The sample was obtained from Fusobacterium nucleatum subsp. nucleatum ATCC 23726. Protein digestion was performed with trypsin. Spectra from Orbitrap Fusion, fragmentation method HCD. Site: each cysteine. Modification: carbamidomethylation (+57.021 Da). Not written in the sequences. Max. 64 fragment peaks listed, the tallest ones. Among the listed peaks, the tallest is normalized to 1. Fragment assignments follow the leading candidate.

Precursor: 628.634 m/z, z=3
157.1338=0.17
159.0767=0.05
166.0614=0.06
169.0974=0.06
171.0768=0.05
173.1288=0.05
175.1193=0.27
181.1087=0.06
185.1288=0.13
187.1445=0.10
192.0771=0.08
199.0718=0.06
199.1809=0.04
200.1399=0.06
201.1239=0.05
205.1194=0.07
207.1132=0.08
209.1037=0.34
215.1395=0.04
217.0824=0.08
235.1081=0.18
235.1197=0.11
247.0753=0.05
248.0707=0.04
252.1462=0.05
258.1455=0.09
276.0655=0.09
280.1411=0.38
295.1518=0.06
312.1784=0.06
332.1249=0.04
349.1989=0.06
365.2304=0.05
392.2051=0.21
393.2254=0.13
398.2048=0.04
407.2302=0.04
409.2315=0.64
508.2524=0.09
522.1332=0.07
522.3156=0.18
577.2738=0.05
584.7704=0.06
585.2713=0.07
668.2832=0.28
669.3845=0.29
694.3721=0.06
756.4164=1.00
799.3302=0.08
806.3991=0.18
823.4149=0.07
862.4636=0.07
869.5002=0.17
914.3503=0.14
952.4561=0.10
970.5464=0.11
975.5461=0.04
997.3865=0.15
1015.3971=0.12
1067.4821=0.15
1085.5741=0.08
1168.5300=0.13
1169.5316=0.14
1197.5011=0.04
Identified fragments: 175.1193 y1, 312.1784 y2, 409.2315 y3, 205.1194 y3^2+, 522.3156 y4, 669.3845 y5, 756.4164 y6, 869.5002 y7, 970.5464 y8, 1085.5741 y9, 209.1037 b2, 280.1411 b3, 393.2254 b4, 508.2524 b5, 668.2832 b6, 799.3302 b7, 914.3503 b8, 1015.3971 b9, 295.1518 y2-NH3, 392.2051 y3-NH3, 997.3865 b9-H2O, 1197.5011 b11-H2O, 181.1087 a2, 252.1462 a3, 365.2304 a4, 157.1338 internal AI-CO, 173.1288 internal IS-CO, 185.1288 internal AI, 187.1445 internal TI-CO, 199.0718 internal DT-H2O, 201.1239 internal IS, 207.1132 internal SF-CO, 215.1395 internal TI, 217.0824 internal DT, 235.1081 internal SF, 235.1197 internal PH, 247.0753 internal MD, 248.0707 internal DC-CO, 276.0655 internal DC, 522.1332 internal DCMD
Top candidate: AHAIDCMDTISFLPHR, probability 99%
Calculated monoisotopic mass: 1882.8818 Da
Explained intensity: 78%
Cleavages seen: 14 of 15
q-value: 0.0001
Organism: Fusobacterium nucleatum